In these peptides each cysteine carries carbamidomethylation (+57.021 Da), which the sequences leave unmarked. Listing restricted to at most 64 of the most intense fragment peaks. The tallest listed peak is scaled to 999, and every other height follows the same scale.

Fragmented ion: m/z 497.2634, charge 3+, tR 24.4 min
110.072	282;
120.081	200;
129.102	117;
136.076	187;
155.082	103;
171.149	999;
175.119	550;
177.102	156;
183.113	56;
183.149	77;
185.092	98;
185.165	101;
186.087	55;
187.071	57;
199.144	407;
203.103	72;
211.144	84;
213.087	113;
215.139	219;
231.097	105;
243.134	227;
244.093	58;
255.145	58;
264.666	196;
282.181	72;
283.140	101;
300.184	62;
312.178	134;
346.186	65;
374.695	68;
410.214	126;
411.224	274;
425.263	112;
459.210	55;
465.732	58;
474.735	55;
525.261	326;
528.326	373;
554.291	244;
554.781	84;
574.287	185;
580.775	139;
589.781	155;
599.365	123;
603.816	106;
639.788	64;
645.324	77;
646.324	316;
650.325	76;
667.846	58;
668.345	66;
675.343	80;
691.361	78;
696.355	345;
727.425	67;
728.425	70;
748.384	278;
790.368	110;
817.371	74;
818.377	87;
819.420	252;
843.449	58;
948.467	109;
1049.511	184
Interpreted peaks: y1 +R at 175.119, y2 +H at 312.178, y3 +I at 425.263, y5 +HE at 691.361, y5²⁺ at 346.186, y6 +G at 748.384, y6²⁺ at 374.695, y7 +A at 819.420, y7²⁺ at 410.214, y8 +E at 948.467, y8²⁺ at 474.735, y9 +T at 1049.511, y9²⁺ at 525.261, y10²⁺ +E at 589.781, y11²⁺ +L at 646.324, b2 +VV at 199.144, y8-H2O²⁺ at 465.732, y10-H2O²⁺ at 580.775, a2 at 171.149, internal-ET-CO at 203.103, internal-ET-H2O at 213.087, internal-LE-CO at 215.139, internal-ET at 231.097, internal-LE at 243.134, imm(H) at 110.072
First choice: VVLETEAGHEIHR 99%
Intensity explained: 55% | Bonds covered: 10 of 12 | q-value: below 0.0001 | Organism: Myxococcus xanthus | Neutral mass: 1488.768 Da

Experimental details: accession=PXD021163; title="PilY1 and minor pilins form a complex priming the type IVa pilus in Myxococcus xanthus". Material from Myxococcus xanthus DK 1622 was analysed. The sample was digested using trypsin. Acquisition instrument: Q Exactive.